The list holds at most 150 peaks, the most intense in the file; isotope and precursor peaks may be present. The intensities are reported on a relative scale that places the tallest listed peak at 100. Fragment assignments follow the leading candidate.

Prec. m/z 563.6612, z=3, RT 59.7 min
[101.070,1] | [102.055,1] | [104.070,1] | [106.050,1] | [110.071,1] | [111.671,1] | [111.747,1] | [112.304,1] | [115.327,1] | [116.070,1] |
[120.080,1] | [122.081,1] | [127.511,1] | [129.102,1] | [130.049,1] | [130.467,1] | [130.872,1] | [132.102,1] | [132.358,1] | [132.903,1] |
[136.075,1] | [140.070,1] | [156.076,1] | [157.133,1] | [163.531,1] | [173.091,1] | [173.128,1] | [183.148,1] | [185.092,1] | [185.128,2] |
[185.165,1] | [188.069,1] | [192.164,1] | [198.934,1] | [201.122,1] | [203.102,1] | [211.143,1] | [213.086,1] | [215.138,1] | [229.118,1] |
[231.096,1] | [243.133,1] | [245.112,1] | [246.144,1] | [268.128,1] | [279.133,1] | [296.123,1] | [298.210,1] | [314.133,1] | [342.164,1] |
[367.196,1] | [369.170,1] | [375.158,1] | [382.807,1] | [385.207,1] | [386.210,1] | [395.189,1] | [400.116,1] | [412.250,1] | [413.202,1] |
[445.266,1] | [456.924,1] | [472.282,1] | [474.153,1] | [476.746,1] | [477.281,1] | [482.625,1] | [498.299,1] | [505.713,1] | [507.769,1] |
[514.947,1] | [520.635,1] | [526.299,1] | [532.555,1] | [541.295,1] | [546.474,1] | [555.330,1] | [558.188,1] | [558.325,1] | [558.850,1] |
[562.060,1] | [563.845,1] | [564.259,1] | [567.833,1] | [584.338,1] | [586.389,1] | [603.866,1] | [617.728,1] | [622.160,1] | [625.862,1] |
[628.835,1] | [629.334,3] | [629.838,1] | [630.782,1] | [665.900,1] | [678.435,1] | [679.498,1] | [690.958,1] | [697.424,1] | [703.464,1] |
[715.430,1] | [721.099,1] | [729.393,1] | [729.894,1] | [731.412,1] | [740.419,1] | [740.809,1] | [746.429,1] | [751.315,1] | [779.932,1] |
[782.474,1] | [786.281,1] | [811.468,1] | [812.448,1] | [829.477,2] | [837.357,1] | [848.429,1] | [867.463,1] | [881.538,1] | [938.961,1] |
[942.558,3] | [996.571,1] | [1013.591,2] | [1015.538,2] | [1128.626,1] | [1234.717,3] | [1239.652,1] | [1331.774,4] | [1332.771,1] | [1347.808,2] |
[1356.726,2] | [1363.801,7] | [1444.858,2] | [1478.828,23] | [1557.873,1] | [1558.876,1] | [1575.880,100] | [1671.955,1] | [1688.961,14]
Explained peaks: 1575.880 [y14], 1478.828 [y13], 1688.961 [precursor], 1363.801 [y12], 1234.717 [b11], 1347.808 [b12], 1444.858 [b13], 625.862 [y11^2], 342.164 [y3], 229.118 [internal-DI], 183.148 [a2], 1557.873 [y14-H2O], 213.086 [internal-PD], 245.112 [y2], 211.143 [b2], 185.092 [internal-PD-CO], 413.202 [internal-PDIS], 1558.876 [y14-H2O M+1], 665.900 [b12-NH3^2], 201.122 [internal-IS], 779.932 [y14-NH3^2], 173.128 [internal-IS-CO], 102.055 [Imm-E], 130.049 [y1-H2O]
Top candidate: LPDISSIRRVPLPPE (secure, 99%)
Modified residues: none
Molecular formula: C76H129N21O22
Error: -0.2 ppm
Bond coverage: 7 of 14
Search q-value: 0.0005
Protein: Nuclear pore complex protein Nup155 (NUP155, A0A3Q1M9F3)
Protein positions: 136-150
Organism: Bos taurus
Stretches of unproven order: S5-P11, P14-E15

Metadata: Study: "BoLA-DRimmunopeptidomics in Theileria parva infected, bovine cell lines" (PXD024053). The sample is from Bos taurus. Digestion: none; peptides measured without protease treatment.